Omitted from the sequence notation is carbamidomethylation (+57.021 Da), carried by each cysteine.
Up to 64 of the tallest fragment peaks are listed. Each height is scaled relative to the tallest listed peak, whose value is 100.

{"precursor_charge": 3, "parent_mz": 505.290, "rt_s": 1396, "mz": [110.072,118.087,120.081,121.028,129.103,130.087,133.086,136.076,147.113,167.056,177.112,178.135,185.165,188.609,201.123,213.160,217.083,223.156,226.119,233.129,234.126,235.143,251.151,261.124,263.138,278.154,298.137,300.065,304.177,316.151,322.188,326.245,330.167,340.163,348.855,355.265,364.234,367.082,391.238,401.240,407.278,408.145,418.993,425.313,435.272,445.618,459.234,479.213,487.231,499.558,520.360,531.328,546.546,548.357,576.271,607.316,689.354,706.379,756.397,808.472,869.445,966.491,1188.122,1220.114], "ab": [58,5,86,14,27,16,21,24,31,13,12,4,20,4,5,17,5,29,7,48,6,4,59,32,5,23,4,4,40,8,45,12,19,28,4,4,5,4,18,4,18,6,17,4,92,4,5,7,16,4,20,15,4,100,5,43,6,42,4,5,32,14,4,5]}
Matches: {"HLALLPYVTDLMK": 0.90}
Monoisotopic mass: 1512.8374 Da | Explained intensity: 67% | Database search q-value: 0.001 | Neutral mass: 1512.848 Da
Peak annotations: y1 (147.113); y2 (278.154); y3 (391.238); y5 (607.316); y6 (706.379); y7 (869.445); y8 (966.491); b2 (251.151); b3 (322.188); b4 (435.272); b5 (548.357); b7 (808.472); y1-H2O (129.103); y1-NH3 (130.087); y2-NH3 (261.124); y6-NH3 (689.354); b3-H2O (304.177); a2 (223.156); a4 (407.278); a5 (520.360); internal-VT (201.123); internal-TD (217.083); internal-YV-CO (235.143); internal-YV (263.138); internal-VTD (316.151); internal-TDL (330.167); internal-YVTD (479.213); internal-PYVTD (576.271); Imm-H (110.072); Imm-Y (136.076)

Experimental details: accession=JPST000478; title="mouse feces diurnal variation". Recorded for this sample: organism: Mus musculus; material: feces. The digestion used trypsin. Note that the instrument was Q Exactive.